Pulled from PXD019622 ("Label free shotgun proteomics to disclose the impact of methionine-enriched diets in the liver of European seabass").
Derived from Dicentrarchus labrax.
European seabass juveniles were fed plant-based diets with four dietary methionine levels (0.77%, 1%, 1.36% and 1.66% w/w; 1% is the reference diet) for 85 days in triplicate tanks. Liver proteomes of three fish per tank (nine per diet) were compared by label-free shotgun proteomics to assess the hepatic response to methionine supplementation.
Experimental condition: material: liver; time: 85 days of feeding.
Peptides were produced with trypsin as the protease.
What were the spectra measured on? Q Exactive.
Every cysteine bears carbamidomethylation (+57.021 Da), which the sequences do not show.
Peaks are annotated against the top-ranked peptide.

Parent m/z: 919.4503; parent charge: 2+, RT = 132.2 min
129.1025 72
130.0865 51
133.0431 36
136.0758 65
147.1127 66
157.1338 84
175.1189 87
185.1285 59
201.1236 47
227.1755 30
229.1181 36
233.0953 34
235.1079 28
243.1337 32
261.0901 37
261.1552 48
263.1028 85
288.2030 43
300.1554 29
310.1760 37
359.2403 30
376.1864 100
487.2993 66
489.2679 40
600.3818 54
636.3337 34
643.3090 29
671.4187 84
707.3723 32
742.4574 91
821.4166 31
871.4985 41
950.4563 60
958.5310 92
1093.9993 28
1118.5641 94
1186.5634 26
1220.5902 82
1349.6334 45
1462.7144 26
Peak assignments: 129.10 -> y1-H2O, 130.09 -> y1-NH3, 147.11 -> y1, 235.11 -> a2, 261.16 -> y2, 263.10 -> b2, 300.16 -> int. LEG, 376.19 -> b3, 489.27 -> b4, 636.33 -> y5, 707.37 -> y6, 821.42 -> y7, 950.46 -> y8, 1220.59 -> y11, 1349.63 -> b12, 1462.71 -> y13
Candidates:
* FDILEGNVENAFDINK (0.99)
PTMs: none; Molecular formula: C82H124N20O28; Theoretical neutral mass: 1836.8894 Da; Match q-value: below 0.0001; From protein: Fibulin-1 (fbln1, A0A8C4I756); Position in protein: 622-637; Protein's organism: Dicentrarchus labrax; Order taken from the database: F1-D2, G6-V8, D13-I14